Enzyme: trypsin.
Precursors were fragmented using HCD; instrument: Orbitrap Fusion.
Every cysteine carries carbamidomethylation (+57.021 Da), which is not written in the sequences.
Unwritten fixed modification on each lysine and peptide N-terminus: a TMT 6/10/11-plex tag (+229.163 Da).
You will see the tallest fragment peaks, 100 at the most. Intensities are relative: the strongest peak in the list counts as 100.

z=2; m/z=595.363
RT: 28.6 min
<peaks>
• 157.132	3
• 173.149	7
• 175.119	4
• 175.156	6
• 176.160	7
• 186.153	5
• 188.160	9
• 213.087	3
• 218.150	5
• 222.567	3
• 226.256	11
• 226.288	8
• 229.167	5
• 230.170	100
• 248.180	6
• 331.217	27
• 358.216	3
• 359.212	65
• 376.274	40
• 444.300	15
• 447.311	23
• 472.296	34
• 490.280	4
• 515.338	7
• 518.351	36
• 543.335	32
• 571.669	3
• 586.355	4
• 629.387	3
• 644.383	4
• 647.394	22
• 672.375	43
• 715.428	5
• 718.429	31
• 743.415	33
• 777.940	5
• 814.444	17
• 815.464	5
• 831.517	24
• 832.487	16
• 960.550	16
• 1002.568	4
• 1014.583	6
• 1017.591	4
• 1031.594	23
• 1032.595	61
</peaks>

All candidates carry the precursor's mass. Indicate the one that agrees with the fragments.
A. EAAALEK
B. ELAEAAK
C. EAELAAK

Candidate B. The counts of b and y ions that match are 4 for A, 12 for B and 8 for C.

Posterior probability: 99%
Explained peaks: 230.170 (tag ion), 331.217 (a1), 359.212 (b1), 376.274 (y1), 444.300 (a2), 447.311 (y2), 472.296 (b2), 515.338 (a3), 518.351 (y3), 543.335 (b3), 586.355 (precursor-H2O^2), 629.387 (y4-H2O), 644.383 (a4), 647.394 (y4), 672.375 (b4), 718.429 (y5), 743.415 (b5), 814.444 (b6), 831.517 (y6)